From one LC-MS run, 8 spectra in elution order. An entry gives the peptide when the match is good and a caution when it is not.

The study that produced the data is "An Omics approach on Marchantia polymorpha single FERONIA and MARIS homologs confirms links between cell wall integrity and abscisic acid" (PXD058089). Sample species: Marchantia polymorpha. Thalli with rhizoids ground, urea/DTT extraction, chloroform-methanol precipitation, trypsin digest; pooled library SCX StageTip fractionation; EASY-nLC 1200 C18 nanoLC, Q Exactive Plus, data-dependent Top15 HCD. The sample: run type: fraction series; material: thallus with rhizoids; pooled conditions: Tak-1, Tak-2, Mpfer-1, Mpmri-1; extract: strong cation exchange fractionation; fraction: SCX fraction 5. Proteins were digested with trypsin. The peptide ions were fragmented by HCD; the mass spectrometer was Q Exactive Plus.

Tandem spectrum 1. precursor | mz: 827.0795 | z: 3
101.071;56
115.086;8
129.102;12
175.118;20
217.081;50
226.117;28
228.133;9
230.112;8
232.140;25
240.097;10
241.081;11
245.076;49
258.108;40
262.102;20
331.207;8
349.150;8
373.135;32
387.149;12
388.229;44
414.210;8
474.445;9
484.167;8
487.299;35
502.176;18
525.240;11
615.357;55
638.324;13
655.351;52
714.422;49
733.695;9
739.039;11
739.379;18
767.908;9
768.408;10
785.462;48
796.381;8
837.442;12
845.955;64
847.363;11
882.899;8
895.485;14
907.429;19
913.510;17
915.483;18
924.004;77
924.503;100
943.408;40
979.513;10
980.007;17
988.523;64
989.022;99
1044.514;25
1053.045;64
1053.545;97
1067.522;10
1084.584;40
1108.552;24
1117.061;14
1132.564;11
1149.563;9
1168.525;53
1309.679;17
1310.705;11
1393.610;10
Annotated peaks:
175.12  y1 +R
232.14  y2 +G
331.21  y3 +V
388.23  y4 +G
487.30  y5 +V
615.36  y6 +Q
714.42  y7 +V
785.46  y8 +A
913.51  y9 +Q
1084.58  y11 +GN
1309.68  y13 +PQ
655.35  y13++
767.91  y15++ +PQ
845.96  y16++ +R
895.49  y17++ +V
924.00  y18++ +G
988.52  y19++ +E
1053.05  y20++ +E
1117.06  y21++ +Q
245.08  b2 +DE
373.14  b3 +Q
502.18  b4 +E
943.41  b8
1168.53  b10 +PQ
1393.61  b12 +PQ
837.44  y16-NH3++
915.48  y18-NH3++
979.51  y19-H2O++
980.01  y19-NH3++
1044.51  y20-NH3++
1108.55  y21-NH3++
484.17  b4-H2O
217.08  a2
226.12  internal PQ
228.13  internal VQ
230.11  internal EQ-CO
240.10  internal EQ-H2O
258.11  internal EQ
387.15  internal EQE
525.24  internal PQGNQ
101.07  imm Q
768.41  y15++ iso1
924.50  y18++ iso1
989.02  y19++ iso1
1053.55  y20++ iso1
Suggested sequence: DEQEEGVRPQPQGNQAVQVGVGR via the M+2 peak
P(correct): 99%
Modified residues: none
Protein match: non-specific serine/threonine protein kinase (AXG93_3444s1000, A0A176VZE2)
Residues the ladder does not order: D1-E2, P9-Q10, P11-Q12, G13-N14

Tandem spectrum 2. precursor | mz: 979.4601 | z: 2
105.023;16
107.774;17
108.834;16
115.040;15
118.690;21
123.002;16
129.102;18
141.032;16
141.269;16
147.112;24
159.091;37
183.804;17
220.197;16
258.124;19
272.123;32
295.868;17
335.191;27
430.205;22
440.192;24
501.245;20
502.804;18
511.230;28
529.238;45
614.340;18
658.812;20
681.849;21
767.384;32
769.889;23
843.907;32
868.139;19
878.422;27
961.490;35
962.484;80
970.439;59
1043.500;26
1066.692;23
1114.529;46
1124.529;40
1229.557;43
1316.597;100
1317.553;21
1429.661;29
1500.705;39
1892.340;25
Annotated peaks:
147.11  y1 +K
1043.50  y10
1114.53  y11 +A
1229.56  y12 +N[+0.9840]
1316.60  y13 +S
658.81  y13++
1429.66  y14 +I
1500.71  y15 +A
843.91  y16++ +W
272.12  b3 +EAA
529.24  b5 +WA
129.10  y1-H2O
440.19  b4-H2O
511.23  b5-H2O
501.25  a5
970.44  p-H2O++
159.09  imm W
Suggested sequence: EAAWAISN[+0.9840]ATSGGTHDQIK
P(correct): 90%
Modified residues: deamidation on N8
Protein match: Importin subunit alpha (AXG93_154s1720, A0A176VIB3)
Residues the ladder does not order: E1-A3, T10-I18

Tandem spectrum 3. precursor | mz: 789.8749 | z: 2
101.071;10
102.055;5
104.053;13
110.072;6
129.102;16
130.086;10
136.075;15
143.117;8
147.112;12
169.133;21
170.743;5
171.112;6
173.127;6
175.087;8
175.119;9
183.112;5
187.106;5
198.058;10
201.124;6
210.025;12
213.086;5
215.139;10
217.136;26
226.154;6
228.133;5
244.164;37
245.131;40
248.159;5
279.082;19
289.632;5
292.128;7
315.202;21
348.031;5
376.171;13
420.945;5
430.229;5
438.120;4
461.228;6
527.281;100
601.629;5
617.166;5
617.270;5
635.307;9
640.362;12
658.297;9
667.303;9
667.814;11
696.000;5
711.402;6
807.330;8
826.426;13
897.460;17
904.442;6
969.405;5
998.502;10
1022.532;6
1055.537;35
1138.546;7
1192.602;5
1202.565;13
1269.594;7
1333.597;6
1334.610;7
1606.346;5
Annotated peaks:
147.11  y1 +K
244.16  y2 +P
315.20  y3 +A
430.23  y4 +D
527.28  y5 +P
640.36  y6 +I
711.40  y7 +A
826.43  y8 +D
897.46  y9 +A
998.50  y10 +T
1055.54  y11 +G
1202.57  y12 +M[+15.9949]
1333.60  y13 +M
667.30  y13++
245.13  b2 +LM
376.17  b3 +M
129.10  y1-H2O
130.09  y1-NH3
226.15  y2-H2O
635.31  y13-CH4SO++
658.30  y13-H2O++
217.14  a2
213.09  internal PD
279.08  internal MM[+15.9949]
104.05  imm M
1334.61  y13 iso1
Suggested sequence: LMMM[+15.9949]GTADAIPDAPK via the M+1 peak
P(correct): 99%
Modified residues: oxidation on M4
Residues the ladder does not order: L1-M2

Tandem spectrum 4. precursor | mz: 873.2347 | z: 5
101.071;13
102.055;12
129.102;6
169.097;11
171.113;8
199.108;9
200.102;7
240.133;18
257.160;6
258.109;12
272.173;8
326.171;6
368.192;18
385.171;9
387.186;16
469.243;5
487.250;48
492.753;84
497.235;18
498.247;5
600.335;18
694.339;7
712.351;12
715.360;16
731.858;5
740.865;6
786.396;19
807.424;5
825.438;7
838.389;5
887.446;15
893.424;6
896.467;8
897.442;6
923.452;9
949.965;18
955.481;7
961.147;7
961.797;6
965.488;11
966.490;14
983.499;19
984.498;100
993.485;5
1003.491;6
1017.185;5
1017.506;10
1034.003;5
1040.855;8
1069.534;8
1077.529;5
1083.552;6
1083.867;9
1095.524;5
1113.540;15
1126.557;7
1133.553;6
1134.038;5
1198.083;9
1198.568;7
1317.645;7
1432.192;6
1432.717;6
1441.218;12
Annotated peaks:
487.25  y4
600.34  y5 +L
715.36  y6 +D
786.40  y7 +A
887.45  y8 +T
984.50  y9 +P
492.75  y9++
1113.54  y10 +E
740.87  y14++
387.19  b3 +EKE
712.35  b6 +PEV
825.44  b7 +I
896.47  b8 +A
983.50  b9 +S
923.45  b25+++
1441.22  b26++ +L
961.15  b26+++
993.49  b27+++ +P
1017.19  b28+++ +A
1040.86  b29+++ +A
1083.55  b30+++ +Q
1126.56  b31+++ +E
129.10  y1-H2O
469.24  y4-H2O
1095.52  y10-H2O
731.86  y14-H2O++
240.13  b2-H2O
694.34  b6-H2O
807.42  b7-H2O
965.49  b9-H2O
966.49  b9-NH3
1432.19  b26-H2O++
1432.72  b26-NH3++
102.06  a1
169.10  internal PA
171.11  internal PT-CO
199.11  internal PT
200.10  internal AQ
258.11  internal EQ
326.17  internal PEV
368.19  internal PAAQ
385.17  internal PTAD
497.24  internal PAAQE
101.07  imm Q
Suggested sequence: EKEPEVIASPPTPAEQHNEKDNVDILPAAQEPTADLPQDK via the M+1 peak
P(correct): 85%
Modified residues: none
Protein match: Uncharacterized protein (MARPO_0081s0068, A0A2R6WKH0)
Residues the ladder does not order: E1-E3, P4-V6, P10-I25, P37-K40

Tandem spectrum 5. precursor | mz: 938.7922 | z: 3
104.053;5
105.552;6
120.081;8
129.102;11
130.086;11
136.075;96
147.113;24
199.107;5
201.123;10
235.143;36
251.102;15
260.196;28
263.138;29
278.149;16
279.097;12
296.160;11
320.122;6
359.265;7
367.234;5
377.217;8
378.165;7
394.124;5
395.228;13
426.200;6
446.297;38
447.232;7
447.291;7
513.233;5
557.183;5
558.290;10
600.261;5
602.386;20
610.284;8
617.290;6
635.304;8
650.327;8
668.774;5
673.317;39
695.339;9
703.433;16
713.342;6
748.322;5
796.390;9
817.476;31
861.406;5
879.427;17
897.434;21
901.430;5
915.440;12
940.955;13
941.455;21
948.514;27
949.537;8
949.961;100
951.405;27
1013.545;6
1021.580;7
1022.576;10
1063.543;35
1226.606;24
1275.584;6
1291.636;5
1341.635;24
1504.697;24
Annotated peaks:
147.11  y1 +K
260.20  y2 +L
359.27  y3 +V
446.30  y4 +S
602.39  y6 +GV
703.43  y7 +T
817.48  y8 +N
948.51  y9 +M
1063.54  y10 +D
1226.61  y11 +Y
1341.64  y12 +D
1504.70  y13 +Y
901.43  y16++ +PTV
949.96  y17++ +P
263.14  b2 +YV
426.20  b3 +Y
513.23  b4 +S
600.26  b5 +S
713.34  b6 +L
915.44  b8 +TT
129.10  y1-H2O
130.09  y1-NH3
940.96  y17-H2O++
941.46  y17-NH3++
695.34  b6-H2O
796.39  b7-H2O
897.43  b8-H2O
235.14  a2
199.11  internal TP
201.12  internal SL
251.10  internal YS
278.15  internal TPP-H2O
279.10  internal YD
296.16  internal TPP
378.17  internal VYD
394.12  internal DYD
395.23  internal PPTV
557.18  internal YDYD
558.29  internal PPTVY
673.32  internal PPTVYD
104.05  imm M
136.08  imm Y
Suggested sequence: YVYSSLTTPPTVYDYDMNTGVSVLK via the M+1 peak
P(correct): 99%
Modified residues: none
Residues the ladder does not order: Y1-V2, P10-V12, G20-V21

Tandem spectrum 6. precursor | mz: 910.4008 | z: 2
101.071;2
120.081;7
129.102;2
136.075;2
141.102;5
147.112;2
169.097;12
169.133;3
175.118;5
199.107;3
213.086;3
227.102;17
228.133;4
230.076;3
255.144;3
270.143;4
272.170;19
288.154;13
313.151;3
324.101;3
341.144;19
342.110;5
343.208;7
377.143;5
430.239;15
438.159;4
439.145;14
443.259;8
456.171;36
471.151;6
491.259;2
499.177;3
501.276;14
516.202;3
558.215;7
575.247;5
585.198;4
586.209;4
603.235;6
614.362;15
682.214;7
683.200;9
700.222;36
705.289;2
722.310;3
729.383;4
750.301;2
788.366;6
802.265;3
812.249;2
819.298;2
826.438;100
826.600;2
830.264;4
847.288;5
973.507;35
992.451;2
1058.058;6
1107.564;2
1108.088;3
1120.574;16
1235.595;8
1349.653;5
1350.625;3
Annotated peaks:
175.12  y1 +R
272.17  y2 +P
343.21  y3 +A
430.24  y4 +S
501.28  y5 +A
614.36  y6 +L
729.38  y7 +D
826.44  y8 +P
973.51  y9 +F
1120.57  y10 +F
1235.60  y11 +D
1349.65  y12 +N
788.37  y14++ +PE
342.11  b3 +C[+39.9949]TP
471.15  b4 +E
585.20  b5 +N
700.22  b6 +D
847.29  b7 +F
255.14  y2-NH3
324.10  b3-H2O
682.21  b6-H2O
683.20  b6-NH3
830.26  b7-NH3
819.30  a7
141.10  internal AP-CO
169.10  internal AP
199.11  internal TP
213.09  internal PD
227.10  internal PE
230.08  internal ND
341.14  internal PEN
377.14  internal NDF
456.17  internal PEND
603.24  internal PENDF
750.30  internal PENDFF
120.08  imm F
Suggested sequence: C[+39.9949]TPENDFFPDLASAPR
P(correct): 75%

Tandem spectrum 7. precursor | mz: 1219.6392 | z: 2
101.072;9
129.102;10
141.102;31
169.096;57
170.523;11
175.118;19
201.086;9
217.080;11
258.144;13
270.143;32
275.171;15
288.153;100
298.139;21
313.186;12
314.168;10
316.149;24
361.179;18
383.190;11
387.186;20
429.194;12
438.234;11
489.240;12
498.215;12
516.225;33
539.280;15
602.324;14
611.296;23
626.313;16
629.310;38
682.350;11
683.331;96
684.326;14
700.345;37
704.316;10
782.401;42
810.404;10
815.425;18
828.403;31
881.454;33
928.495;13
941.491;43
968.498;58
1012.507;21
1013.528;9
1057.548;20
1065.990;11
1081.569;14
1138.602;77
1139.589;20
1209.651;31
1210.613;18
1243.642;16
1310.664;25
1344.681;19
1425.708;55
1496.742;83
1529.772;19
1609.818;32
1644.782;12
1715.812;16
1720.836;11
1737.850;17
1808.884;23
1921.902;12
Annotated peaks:
275.17  y2 +QK
438.23  y3 +Y
539.28  y4 +T
626.31  y5 +S
683.33  y6 +G
782.40  y7 +V
881.45  y8 +V
968.50  y9 +S
1081.57  y10 +L
1138.60  y11 +G
1209.65  y12 +A
1310.66  y13 +T
1425.71  y14 +D
1496.74  y15 +A
1609.82  y16 +L
316.15  b3 +DSL
387.19  b4 +A
516.23  b5 +E
629.31  b6 +L
700.35  b7 +A
828.40  b8 +Q
941.49  b9 +L
1012.51  b10 +A
129.10  y1-H2O
258.14  y2-NH3
1720.84  y17-NH3
298.14  b3-H2O
498.22  b5-H2O
611.30  b6-H2O
810.40  b8-H2O
1737.85  b18-NH3
288.15  a3
1210.61  p-NH3++
201.09  internal AE
217.08  internal DT
313.19  internal LAQ
314.17  internal LAE
101.07  imm Q
Suggested sequence: DSLAELAQLADTAGLSVVGSTYQK via the M+1 peak
P(correct): 90%
Modified residues: none
Protein match: Hflx-type G domain-containing protein (AXG93_500s1000, A0A176WRM1)
Residues the ladder does not order: D1-L3, Q23-K24

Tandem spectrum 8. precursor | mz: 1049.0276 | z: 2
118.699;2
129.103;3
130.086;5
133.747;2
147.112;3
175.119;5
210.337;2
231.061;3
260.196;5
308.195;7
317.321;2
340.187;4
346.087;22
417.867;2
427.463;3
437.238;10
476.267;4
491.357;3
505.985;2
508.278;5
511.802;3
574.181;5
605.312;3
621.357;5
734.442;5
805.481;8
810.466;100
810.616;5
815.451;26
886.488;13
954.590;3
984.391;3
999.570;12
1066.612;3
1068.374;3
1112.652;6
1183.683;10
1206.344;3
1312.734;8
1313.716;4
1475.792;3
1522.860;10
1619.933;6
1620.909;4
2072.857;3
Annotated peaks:
147.11  y1 +K
260.20  y2 +I
476.27  y4 +SE
605.31  y5 +E
815.45  y7 +PL
886.49  y8 +A
999.57  y9 +L
1112.65  y10 +I
1183.68  y11 +A
1312.73  y12 +E
1522.86  y14 +PI
1619.93  y15 +P
810.47  y15++
231.06  b2 +DD
346.09  b3 +D
574.18  b5 +MP
984.39  b9
129.10  y1-H2O
130.09  y1-NH3
308.20  internal PPI
340.19  internal PIE
437.24  internal PPIE
508.28  internal PPIEA
621.36  internal PPIEAI
Suggested sequence: DDDMPPIEAILAPLESEIK via the M+1 peak
P(correct): 99%
Modified residues: none
Residues the ladder does not order: P6-I7, P13-L14, S16-E17